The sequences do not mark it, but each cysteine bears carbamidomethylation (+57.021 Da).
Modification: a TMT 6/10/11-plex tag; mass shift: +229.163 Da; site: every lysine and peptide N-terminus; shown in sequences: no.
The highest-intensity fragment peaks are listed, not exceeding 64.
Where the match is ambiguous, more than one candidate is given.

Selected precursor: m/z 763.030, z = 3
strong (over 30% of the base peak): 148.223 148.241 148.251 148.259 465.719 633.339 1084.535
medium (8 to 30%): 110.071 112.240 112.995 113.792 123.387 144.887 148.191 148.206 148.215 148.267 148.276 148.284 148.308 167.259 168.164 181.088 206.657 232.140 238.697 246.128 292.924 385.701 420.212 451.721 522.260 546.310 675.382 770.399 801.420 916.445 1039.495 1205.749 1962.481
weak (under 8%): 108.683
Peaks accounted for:
y(2) 232.14
y(8) 801.42
y(9) 916.45
y(11) 1084.54
b(4) 546.31
b(5) 633.34
b(6) 770.40
b(6)++ 385.70
b(7)++ 465.72
b(8)++ 522.26
immonium H 110.07
Proposed peptide: SAGTSHCLCPADAALQADGR, 0.90
Molecular formula: C89[13C]4H152N29[15N]O33S2
Theoretical neutral mass: 2286.0684 Da
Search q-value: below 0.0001
Precursor neutral mass: 2286.068 Da
Residues whose order the peaks leave open: S1-T4, P10-A11, A13-D18, G19-R20

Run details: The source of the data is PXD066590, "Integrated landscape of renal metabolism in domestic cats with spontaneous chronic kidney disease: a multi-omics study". Source organism: Felis catus. Conditions of this sample: material: kidney cortex. enzyme=trypsin. The instrument used was Orbitrap Fusion Lumos.